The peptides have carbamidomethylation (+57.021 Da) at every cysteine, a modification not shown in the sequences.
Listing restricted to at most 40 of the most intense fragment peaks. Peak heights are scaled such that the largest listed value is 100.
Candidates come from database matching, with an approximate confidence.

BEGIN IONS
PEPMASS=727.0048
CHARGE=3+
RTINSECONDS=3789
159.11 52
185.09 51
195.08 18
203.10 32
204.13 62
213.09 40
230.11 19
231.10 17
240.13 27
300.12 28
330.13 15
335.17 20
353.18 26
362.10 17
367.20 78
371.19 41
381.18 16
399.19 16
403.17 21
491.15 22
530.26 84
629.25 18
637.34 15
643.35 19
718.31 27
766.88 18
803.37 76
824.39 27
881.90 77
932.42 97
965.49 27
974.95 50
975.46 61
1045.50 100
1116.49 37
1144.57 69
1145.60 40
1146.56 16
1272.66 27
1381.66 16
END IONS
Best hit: ETSVDDMEKVLECIYYGK (confidence 99%)
Monoisotopic mass: 2177.9861 Da
Bond coverage: 13 of 17
Source protein: NADPH-dependent butanol dehydrogenase (adh, B0ME48)
Residues: 370-387
Observed mass: 2177.993 Da
Stretches of unproven order: E1-T2, S3-V4, M7-E8, G17-K18
Annotation:
203.10: a2
204.13: y2
213.09: b2-H2O
231.10: b2
300.12: b3-H2O
330.13: int(VDD)
362.10: int(DDM)
367.20: y3
399.19: b4-H2O
403.17: int(LEC)
491.15: int(DDME)
530.26: y4
629.25: b6-H2O
643.35: y5
766.88: y12 2+
803.37: y6
824.39: y13 2+
881.90: y14 2+
932.42: y7
1045.50: y8
1116.49: b10-H2O
1144.57: y9
1272.66: y10

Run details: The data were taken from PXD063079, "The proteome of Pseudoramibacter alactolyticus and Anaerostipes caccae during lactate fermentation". The study covers Anaerostipes caccae and Pseudoramibacter alactolyticus. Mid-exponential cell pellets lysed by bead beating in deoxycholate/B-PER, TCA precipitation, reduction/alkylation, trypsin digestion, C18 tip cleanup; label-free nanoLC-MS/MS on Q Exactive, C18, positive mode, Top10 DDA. The sample: material: cells; time: mid-exponential phase. Protein cleavage by trypsin. Recorded with HCD fragmentation (instrument: Q Exactive).